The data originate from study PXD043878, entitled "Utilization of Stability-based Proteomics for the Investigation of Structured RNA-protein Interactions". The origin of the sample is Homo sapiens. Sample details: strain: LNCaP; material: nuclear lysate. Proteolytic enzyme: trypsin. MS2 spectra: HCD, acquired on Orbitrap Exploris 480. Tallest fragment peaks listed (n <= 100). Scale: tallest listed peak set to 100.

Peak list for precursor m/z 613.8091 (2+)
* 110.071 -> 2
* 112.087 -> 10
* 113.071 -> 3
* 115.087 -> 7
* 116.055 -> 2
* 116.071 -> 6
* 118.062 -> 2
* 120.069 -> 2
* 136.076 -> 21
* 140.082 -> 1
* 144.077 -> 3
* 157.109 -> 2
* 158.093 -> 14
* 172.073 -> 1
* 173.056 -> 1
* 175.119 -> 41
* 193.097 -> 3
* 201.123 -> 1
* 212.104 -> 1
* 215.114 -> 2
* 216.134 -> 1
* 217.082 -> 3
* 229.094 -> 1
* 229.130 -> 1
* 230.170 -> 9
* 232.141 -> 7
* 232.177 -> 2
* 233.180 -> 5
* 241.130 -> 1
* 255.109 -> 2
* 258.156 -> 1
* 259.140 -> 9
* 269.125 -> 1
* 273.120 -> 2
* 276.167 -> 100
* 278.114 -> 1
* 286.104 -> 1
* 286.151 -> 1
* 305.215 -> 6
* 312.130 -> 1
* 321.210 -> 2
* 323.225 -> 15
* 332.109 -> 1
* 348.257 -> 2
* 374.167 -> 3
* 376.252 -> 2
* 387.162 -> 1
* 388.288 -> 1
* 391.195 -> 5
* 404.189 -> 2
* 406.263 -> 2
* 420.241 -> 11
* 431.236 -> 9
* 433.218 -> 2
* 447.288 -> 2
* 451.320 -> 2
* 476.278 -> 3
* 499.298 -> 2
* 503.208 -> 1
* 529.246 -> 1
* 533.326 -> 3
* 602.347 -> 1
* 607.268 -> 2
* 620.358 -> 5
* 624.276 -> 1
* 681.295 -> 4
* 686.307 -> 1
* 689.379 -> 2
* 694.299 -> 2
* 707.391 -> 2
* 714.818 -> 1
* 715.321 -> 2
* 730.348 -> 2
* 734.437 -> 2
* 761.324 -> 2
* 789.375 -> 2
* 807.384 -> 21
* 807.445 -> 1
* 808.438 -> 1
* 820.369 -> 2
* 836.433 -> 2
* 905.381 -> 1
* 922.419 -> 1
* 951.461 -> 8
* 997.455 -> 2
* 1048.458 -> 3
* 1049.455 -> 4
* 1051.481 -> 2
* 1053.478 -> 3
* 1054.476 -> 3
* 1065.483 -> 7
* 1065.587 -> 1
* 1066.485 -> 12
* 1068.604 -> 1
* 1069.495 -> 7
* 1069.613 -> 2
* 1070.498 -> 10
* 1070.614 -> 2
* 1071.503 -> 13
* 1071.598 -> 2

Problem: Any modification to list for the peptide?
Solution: Yes, as follows: a TMTpro tag on the N-terminus.

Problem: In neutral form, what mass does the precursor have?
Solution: From (m/z − 1.00728) × 2 we get 1225.604 Da.

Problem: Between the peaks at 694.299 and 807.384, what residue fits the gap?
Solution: The peaks are 113.085 apart, matching leucine or isoleucine (L/I) with residue mass 113.084.

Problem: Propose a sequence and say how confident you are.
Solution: [+304.2071]-DLSSEDTR
Assignment confidence: confident, 99%
Other candidates: nothing close

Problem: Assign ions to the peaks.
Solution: 112.09 Imm-R-NH3; 157.11 y1-H2O; 158.09 y1-NH3; 175.12 y1; 201.12 internal LS; 217.08 internal SE; 258.16 y2-H2O; 259.14 y2-NH3; 276.17 y2; 305.22 whole tag; 332.11 internal SED; 374.17 y3-NH3; 391.20 y3; 420.24 b1; 503.21 y4-NH3; 533.33 b2; 602.35 b3-H2O; 607.27 y5; 620.36 b3; 689.38 b4-H2O; 694.30 y6; 707.39 b4; 789.38 y7-H2O; 807.38 y7; 808.44 a5; 836.43 b5; 951.46 b6